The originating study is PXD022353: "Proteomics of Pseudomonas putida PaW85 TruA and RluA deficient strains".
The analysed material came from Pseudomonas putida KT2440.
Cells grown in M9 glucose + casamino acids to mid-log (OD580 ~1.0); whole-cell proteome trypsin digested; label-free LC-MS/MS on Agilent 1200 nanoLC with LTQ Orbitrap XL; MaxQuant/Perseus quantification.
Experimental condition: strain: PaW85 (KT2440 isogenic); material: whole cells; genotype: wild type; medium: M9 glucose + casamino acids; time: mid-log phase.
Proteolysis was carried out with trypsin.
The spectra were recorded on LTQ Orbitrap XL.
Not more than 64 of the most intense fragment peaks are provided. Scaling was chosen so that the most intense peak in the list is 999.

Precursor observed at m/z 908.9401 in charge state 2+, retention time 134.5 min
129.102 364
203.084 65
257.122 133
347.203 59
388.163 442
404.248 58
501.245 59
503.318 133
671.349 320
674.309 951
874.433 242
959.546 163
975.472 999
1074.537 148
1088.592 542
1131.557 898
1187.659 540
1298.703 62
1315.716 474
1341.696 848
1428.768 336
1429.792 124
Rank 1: MAADSPIGVTSLPDDTAR
Estimated confidence: 90%
Mods: none
Molecular formula: C75H125N21O29S
Calculated monoisotopic mass: 1815.8673 Da
Precursor mass error: -0.9 ppm
Matched intensity: 57%
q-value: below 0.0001
Source protein: Arginine N-succinyltransferase, subunit alpha (astA-II, Q88EI2)
Residues: 18-35
Taxon: Pseudomonas putida
Observed mass: 1815.866 Da
Order taken from the database: M1-A2, A3-S5, P6-I7, S11-L12, P13-D15, T16-R18
Identified fragments: 347.203 y3 +TAR, 674.309 y6 +PDD, 874.433 y8 +SL, 975.472 y9 +T, 1074.537 y10 +V, 1131.557 y11 +G, 1341.696 y13 +PI, 671.349 y13 2+, 203.084 b2 +MA
Apparently also in the isolation window: MGAQIQVEGNTAIVTGVK (2+), giving 388.163 b4, 404.248 y4, 501.245 b5, 503.318 y5, 959.546 y10, 1088.592 y11, 1187.659 y12, 1315.716 y13